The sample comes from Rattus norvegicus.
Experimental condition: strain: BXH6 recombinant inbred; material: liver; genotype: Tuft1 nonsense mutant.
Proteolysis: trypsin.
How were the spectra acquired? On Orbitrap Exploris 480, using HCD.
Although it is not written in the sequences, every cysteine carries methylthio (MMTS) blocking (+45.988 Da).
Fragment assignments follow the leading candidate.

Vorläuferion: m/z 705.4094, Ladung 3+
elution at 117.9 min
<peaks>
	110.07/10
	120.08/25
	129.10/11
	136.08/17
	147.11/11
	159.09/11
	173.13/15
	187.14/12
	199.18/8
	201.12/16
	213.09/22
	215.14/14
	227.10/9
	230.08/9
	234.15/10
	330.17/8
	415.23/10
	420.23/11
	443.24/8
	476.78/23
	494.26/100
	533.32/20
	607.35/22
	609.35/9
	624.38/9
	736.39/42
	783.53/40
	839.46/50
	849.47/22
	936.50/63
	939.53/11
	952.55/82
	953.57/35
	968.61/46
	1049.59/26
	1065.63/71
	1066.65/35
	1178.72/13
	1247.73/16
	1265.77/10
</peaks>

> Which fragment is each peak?
y1-18 at 129.10 | imm. Y at 136.08 | y1 at 147.11 | int LS-28 at 173.13 | a2 at 187.14 | int LS at 201.12 | b2 at 215.14 | int PE at 227.10 | y2 at 234.15 | int SIE at 330.17 | b7^2 at 420.23 | b8^2 at 476.78 | y4 at 494.26 | b9^2 at 533.32 | y5 at 607.35 | b11-18^2 at 624.38 | y6 at 736.39 | b7 at 839.46 | y7 at 849.47 | y8 at 936.50 | b8 at 952.55 | y9 at 1049.59 | b9 at 1065.63 | b10 at 1178.72 | b11-18 at 1247.73

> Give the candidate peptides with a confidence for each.
TLLRPEEILLSIEIPYSK
How sure: almost certain, 99%
Runners-up: none

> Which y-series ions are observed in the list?
y1, y2, y4, y5, y6, y7, y8 and y9.

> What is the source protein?
Xanthine dehydrogenase/oxidase (Xdh, P22985), residues 395 to 412.

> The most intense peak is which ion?
m/z 494.26 is due to y4, that is, the last 4 residues (PYSK), charge 1+.

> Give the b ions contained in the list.
b2, b7, b8, b9 and b10.